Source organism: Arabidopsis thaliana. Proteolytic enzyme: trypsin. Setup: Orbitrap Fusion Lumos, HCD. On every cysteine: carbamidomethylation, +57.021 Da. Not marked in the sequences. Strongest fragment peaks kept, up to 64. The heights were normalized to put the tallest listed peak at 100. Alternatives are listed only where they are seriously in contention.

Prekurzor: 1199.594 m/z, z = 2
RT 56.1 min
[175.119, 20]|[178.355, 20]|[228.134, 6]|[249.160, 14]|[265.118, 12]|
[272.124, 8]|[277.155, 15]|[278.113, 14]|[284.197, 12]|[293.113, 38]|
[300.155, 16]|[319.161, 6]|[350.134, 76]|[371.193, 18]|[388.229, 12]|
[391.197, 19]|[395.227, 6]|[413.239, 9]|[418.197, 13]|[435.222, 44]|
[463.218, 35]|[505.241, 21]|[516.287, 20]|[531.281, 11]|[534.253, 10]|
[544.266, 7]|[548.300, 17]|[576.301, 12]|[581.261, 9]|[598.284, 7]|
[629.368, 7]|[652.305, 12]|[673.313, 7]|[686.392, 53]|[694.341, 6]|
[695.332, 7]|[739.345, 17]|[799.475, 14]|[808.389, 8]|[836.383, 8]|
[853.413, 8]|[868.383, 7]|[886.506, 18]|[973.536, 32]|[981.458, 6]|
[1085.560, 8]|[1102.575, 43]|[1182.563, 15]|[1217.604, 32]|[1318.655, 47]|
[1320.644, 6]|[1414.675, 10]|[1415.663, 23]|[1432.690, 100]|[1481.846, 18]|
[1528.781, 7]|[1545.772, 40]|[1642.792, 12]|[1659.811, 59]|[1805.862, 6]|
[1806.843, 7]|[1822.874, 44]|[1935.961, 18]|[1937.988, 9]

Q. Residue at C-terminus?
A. Arginine, symbol R.

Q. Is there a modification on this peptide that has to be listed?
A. The answer is no.

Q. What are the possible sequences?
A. YEGILYNINTDESSIGLQNVR
Conf.: 0.99

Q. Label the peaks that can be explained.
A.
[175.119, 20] y1|[178.355, 20] ?|[228.134, 6] int(NI)|[249.160, 14] int(LY-CO)|[265.118, 12] a2|
[272.124, 8] ?|[277.155, 15] int(LY)|[278.113, 14] int(YN)|[284.197, 12] int(GIL)|[293.113, 38] b2|
[300.155, 16] int(EGI)|[319.161, 6] ?|[350.134, 76] b3|[371.193, 18] ?|[388.229, 12] y3|
[391.197, 19] int(LYN)|[395.227, 6] ?|[413.239, 9] int(EGIL)|[418.197, 13] ?|[435.222, 44] a4|
[463.218, 35] b4|[505.241, 21] int(YNIN)|[516.287, 20] y4|[531.281, 11] ?|[534.253, 10] ?|
[544.266, 7] ?|[548.300, 17] ?|[576.301, 12] b5|[581.261, 9] ?|[598.284, 7] ?|
[629.368, 7] y5|[652.305, 12] ?|[673.313, 7] ?|[686.392, 53] y6|[694.341, 6] ?|
[695.332, 7] ?|[739.345, 17] ?|[799.475, 14] y7|[808.389, 8] ?|[836.383, 8] b7-NH3|
[853.413, 8] b7|[868.383, 7] ?|[886.506, 18] y8|[973.536, 32] y9|[981.458, 6] ?|
[1085.560, 8] y10-NH3|[1102.575, 43] y10|[1182.563, 15] ?|[1217.604, 32] y11|[1318.655, 47] y12|
[1320.644, 6] ?|[1414.675, 10] y13-H2O|[1415.663, 23] y13-NH3|[1432.690, 100] y13|[1481.846, 18] ?|
[1528.781, 7] y14-NH3|[1545.772, 40] y14|[1642.792, 12] y15-NH3|[1659.811, 59] y15|[1805.862, 6] y16-NH3|
[1806.843, 7] ?|[1822.874, 44] y16|[1935.961, 18] y17|[1937.988, 9] ?

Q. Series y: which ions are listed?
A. y1, y3, y4, y5, y6, y7, y8, y9, y10, y11, y12, y13, y14, y15, y16 and y17.

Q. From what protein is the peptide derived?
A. Protein decapping 5 (DCP5, Q9C658), residues 32 to 52; the same sequence is also encoded elsewhere (other genes: 1).